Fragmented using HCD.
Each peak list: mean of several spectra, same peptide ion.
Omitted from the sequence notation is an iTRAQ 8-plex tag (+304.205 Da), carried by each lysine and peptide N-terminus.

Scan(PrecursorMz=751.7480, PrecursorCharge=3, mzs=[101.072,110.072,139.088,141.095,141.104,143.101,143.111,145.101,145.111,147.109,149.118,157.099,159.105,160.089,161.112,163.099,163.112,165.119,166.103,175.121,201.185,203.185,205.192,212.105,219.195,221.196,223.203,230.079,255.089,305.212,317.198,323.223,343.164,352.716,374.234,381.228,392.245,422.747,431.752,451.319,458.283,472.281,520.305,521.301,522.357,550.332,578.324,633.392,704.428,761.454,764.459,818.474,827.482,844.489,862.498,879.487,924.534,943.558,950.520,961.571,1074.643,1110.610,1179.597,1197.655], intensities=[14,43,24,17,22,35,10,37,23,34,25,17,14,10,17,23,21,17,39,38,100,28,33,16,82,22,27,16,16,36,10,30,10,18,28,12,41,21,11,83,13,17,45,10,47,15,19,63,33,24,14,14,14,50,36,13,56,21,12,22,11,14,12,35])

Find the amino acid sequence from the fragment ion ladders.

From precursor m/z 751.7480 and charge 3+, the neutral mass comes to 2252.222 Da.

y ladder, read from the C-terminal end, beginning with water plus a proton (19.018):
y1 451.319: +432.301 = K(+304.21)
y2 522.357: +71.038 = A
y4 764.459: +242.102 = a gap (could be N + Q, in either order)
y5 879.487: +115.028 = a mass that would fit D
y6 950.520: +71.033 = A
y8 1179.597: +229.077 = a gap (could be D + N, in either order)
Between the last y ion and the whole peptide (MH+): 1073.63 = an open gap

Start at 1.007 (a proton) and follow the b series from the N-terminus:
b1 392.245: +391.238 = S with the terminal +304.21
b ion 520.305: +128.060 = a gap (could be Q, or A + G, in either order)
b ion 633.392: +113.087 = L/I
b ion 704.428: +71.036 = A
b ion 761.454: +57.026 = G
b ion 862.498: +101.044 = T
b ion 961.571: +99.073 = V
b ion 1074.643: +113.072 = L/I

Partial sequence: S<gap 128.060>LAGTVL<gap 229.077>A<gap 115.028><gap 242.102>AK. L = Leu or Ile.

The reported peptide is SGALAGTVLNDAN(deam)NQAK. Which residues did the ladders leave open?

128.060: GA, 128.059 by calculation
229.077: ND, 229.070 by calculation
115.028: N(deam), 115.027 by calculation
242.102: NQ, 242.102 by calculation
Peptide mass: 2252.222 Da (calculated).

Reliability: fairly high, 95%
Peak labels: y1+ (451.32), y2+ (522.36), y4+ (764.46), y5+ (879.49), y6+ (950.52), y8+ (1179.60), b1+ (392.25), b3+ (520.31), b4+ (633.39), b5+ (704.43), b6+ (761.45), b7+ (862.50), b8+ (961.57), b9+ (1074.64), y3-NH3++ (317.20), b7-H2O+ (844.49), b8-H2O+ (943.56), internal LND (343.16), immonium Q (101.07), cleaved tag (305.21), b3+ isotope (521.30)